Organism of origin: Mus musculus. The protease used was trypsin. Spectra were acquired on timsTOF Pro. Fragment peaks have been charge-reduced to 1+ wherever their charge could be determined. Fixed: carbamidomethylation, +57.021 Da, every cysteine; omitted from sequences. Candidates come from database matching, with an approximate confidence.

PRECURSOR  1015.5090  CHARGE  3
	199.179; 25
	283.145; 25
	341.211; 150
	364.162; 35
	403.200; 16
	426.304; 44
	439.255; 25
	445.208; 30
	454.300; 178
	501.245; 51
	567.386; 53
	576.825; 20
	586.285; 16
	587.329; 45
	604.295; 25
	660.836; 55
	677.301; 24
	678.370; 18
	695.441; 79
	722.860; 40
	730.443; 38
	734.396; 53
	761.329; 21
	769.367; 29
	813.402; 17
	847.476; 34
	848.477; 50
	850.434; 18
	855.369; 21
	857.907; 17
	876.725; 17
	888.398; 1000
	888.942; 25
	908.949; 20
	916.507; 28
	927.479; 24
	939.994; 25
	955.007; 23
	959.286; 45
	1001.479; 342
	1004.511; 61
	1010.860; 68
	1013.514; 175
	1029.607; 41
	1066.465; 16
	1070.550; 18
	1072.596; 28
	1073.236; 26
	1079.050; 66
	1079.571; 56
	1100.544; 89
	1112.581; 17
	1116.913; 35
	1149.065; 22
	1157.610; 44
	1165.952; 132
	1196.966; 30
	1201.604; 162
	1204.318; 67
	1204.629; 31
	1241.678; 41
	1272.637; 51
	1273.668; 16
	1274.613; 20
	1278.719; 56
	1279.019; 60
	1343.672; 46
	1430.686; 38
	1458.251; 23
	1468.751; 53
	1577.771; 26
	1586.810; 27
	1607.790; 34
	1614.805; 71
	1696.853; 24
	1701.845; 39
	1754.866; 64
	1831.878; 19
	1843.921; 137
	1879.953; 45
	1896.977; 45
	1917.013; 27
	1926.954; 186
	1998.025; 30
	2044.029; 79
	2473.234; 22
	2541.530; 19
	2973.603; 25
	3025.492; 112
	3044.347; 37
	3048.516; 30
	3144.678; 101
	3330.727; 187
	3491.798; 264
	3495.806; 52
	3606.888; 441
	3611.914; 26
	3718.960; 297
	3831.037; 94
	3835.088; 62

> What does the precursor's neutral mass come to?
With 1.00728 as the proton mass, (m/z − 1.00728) × 3 = 3043.505 Da.

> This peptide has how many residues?
26 amino acid residues.

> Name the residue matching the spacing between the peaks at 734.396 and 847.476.
The distance between the peaks is 113.080, which fits the residue mass of leucine or isoleucine (L/I), 113.084.

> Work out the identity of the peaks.
677.301 -> y6, 888.398 -> y8 +PN, 1001.479 -> y9 +I, 501.245 -> y9(2+), 1100.544 -> y10 +V, 1201.604 -> y11 +T, 1272.637 -> y12 +A, 1343.672 -> y13 +A, 1430.686 -> y14 +S, 1577.771 -> y15 +F, 587.329 -> b5, 734.396 -> b6 +F, 847.476 -> b7 +I, 1157.610 -> b9 +FY, 660.836 -> b10(2+) +Y, 1614.805 -> b12 +FF, 1701.845 -> b13 +S, 1843.921 -> b15 +AA, 2044.029 -> b17 +TV, 1079.050 -> b18(2+) +I, 1754.866 -> b14-H2O, 1926.954 -> b16-H2O, 1013.514 -> b17-H2O(2+), 1070.550 -> b18-NH3(2+), 1586.810 -> a12

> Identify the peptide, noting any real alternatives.
1) FPRSVFIFYYFFSAATVIPNCGGDLR: 99%

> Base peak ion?
At m/z 888.398 the ion is y8, which denotes the last 8 residues (PNCGGDLR), charge 1+.